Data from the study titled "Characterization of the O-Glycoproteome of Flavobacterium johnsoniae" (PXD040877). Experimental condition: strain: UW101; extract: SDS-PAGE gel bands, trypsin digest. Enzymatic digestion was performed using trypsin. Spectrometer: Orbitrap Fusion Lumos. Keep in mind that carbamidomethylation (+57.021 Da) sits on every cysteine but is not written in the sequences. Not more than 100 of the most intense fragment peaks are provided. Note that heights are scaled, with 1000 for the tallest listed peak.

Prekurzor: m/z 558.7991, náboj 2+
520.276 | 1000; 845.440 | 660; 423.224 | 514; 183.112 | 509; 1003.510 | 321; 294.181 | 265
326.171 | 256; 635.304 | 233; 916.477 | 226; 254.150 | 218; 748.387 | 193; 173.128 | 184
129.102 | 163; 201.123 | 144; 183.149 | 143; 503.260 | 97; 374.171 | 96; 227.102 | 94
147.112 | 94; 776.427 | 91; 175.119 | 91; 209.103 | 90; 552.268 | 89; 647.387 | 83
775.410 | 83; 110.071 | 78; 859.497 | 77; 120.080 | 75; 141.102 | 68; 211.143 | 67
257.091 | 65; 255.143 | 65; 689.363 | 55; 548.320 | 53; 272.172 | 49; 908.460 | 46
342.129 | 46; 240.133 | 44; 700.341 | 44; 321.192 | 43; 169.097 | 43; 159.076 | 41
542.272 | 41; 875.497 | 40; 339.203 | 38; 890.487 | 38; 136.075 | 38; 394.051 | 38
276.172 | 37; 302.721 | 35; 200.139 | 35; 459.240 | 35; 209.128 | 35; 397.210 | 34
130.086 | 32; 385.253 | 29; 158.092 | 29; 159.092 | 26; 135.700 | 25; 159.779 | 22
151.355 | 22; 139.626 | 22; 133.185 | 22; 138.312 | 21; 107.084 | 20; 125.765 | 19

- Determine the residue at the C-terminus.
  Residue: lysine (K).

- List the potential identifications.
  ISAPLDPEFK
Estimated probability: 99%

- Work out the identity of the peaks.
  immonium F = 120.080; y1-18 = 129.102; y1-17 = 130.086; int(AP-28) = 141.102; y1 = 147.112; int(SA) = 159.076; int(AP) = 169.097; a2 = 173.128; b2-18 = 183.112; int(PL-28) = 183.149; b2 = 201.123; int(PL) = 211.143; int(PE) = 227.102; b3-18 = 254.150; y2-18 = 276.172; y2 = 294.181; int(PLD) = 326.171; int(DPE) = 342.129; int(PEF) = 374.171; int(APLD) = 397.210; y3 = 423.224; y4 = 520.276; int(PLDPE) = 552.268; y5 = 635.304; y6 = 748.387; y7 = 845.440; y8 = 916.477; y9 = 1003.510